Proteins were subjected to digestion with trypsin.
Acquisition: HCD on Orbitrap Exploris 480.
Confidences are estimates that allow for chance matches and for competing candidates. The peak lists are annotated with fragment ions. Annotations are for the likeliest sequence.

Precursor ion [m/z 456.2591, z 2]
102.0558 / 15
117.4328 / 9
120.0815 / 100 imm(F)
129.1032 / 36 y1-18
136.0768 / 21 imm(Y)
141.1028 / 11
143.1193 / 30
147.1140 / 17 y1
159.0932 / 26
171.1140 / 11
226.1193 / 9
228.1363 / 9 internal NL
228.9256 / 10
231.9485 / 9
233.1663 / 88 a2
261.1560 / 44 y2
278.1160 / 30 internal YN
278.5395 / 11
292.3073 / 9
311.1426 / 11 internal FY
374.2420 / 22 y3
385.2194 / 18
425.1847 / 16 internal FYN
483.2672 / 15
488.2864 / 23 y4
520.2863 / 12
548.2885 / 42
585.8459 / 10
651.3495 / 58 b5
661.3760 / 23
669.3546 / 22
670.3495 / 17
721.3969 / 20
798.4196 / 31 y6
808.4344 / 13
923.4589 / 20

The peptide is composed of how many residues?
The peptide has 7 residues.

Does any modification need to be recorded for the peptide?
The answer is no.

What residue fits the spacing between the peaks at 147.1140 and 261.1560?
Difference 114.0420, in line with asparagine (N) (residue mass 114.0429).

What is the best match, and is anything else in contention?
  LFYNLNK, 90%
Looks chimeric with: IRDYLAGLDSPEKGYK [z=4] - 385.2194 b3, 548.2885 b4, 721.3969 y6, 923.4589 y8